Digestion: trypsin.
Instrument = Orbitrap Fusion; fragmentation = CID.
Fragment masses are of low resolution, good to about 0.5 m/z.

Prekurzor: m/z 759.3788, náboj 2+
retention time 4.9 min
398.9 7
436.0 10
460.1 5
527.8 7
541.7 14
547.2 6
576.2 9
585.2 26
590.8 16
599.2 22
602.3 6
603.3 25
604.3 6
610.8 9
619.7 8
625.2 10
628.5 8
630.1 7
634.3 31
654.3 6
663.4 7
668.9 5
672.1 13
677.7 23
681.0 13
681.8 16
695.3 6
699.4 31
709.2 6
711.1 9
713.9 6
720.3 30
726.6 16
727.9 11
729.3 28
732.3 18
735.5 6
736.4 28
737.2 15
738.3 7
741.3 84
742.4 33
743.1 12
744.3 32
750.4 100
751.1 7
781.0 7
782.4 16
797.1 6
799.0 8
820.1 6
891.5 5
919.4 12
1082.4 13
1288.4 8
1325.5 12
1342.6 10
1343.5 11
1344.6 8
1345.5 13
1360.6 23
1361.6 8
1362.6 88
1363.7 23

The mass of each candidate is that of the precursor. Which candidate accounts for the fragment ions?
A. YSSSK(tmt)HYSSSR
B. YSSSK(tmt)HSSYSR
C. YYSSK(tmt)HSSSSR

A. Number of matched b and y ions: 16 for A, 12 for B and 8 for C.

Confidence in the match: 99%
Annotated peaks: p-H2O^2 at 750.4, y9^2 at 634.3, y6 at 736.4, b8^2 at 585.2, y10^2 at 677.7, y5 at 599.2, b5 at 782.4, y8^2 at 590.8, y6 13C at 737.2, b7^2 at 541.7, b7 at 1082.4, b6 at 919.4, b10-H2O at 1325.5, b10 at 1343.5, y4 at 436.0, b10 13C at 1344.6, y7^2 at 547.2, a6 at 891.5, y10-H2O^2 at 668.9